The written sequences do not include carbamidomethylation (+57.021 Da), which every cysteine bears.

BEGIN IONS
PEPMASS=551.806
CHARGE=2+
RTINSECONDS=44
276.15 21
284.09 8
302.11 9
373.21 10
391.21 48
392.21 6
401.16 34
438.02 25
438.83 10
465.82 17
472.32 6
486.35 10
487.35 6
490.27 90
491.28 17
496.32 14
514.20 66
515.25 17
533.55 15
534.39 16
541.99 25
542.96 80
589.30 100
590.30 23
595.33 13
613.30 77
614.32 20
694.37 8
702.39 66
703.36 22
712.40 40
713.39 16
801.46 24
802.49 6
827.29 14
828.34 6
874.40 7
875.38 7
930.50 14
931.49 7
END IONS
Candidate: ATEVLVVDTR (prob. 99%)
Molecular formula: C47H83N13O17 | Intensity explained: 88% | Precursor neutral mass: 1101.597 Da | Order taken from the database: A1-T2, T9-R10
Peak assignments: y2 276.15, y3 391.21, y4 490.27, y5 589.30, y6 702.39, y7 801.46, y8 930.50, y8^2 465.82, b3 302.11, b4 401.16, b5 514.20, b6 613.30, b7 712.40, b8 827.29, y4-H2O 472.32, b3-H2O 284.09, b5-H2O 496.32, b6-H2O 595.33, b7-H2O 694.37, a4 373.21, parent-H2O^2 542.96, y3 isotope 392.21, y4 isotope 491.28, b5 isotope 515.25, y5 isotope 590.30, b6 isotope 614.32, y6 isotope 703.36, b7 isotope 713.39, y7 isotope 802.49, b8 isotope 828.34, y8 isotope 931.49

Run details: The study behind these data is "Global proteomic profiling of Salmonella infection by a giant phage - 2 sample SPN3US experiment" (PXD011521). Digestion enzyme: trypsin. Source instrument: LTQ Orbitrap Velos. Low-resolution MS/MS; allow 0.5 m/z on fragment masses.